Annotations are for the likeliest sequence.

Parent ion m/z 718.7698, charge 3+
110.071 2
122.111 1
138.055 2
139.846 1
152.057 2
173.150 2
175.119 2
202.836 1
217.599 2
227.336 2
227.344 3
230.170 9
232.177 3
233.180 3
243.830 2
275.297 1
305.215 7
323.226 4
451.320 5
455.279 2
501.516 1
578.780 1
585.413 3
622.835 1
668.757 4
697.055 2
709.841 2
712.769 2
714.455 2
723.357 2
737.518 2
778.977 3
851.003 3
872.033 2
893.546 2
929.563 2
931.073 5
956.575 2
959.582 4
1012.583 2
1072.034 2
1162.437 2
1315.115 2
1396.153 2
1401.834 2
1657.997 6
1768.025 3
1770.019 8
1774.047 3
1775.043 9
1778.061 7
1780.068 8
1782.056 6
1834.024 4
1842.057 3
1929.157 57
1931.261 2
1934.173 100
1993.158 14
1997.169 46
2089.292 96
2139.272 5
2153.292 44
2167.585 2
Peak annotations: 451.320 -> y1 +K(+304.21) | 737.518 -> b1 +(+304.21)-K(+304.21) | 585.413 -> b2(2+) +K(+304.21) | 714.455 -> b4(2+) +EE | 778.977 -> b5(2+) +E | 712.769 -> precursor-H2O(3+) | 305.215 -> cleaved tag
What it could be:
- (+304.21)-K(+304.21)K(+304.21)EEEM(+15.99)K(+304.21) - fairly confident
Formula: C70[13C]28H168N14[15N]8O27S
Theoretical neutral mass: 2153.2872 Da
Precursor error: +0.2 ppm
Explained intensity: 5%
Cleavages seen: 5 of 6
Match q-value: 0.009
Protein: Protein Hook homolog 3 (Hook3, A0A8I5ZWS4)
Protein's organism: Rattus norvegicus

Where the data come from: The sample was prepared from Rattus norvegicus. The sample: material: hippocampus; time: young adult (8 weeks old at start); tmt mix: ethanol gavage and water gavage rats; fraction: 9. Cleavage enzyme: trypsin. Note that the instrument was Q Exactive HF.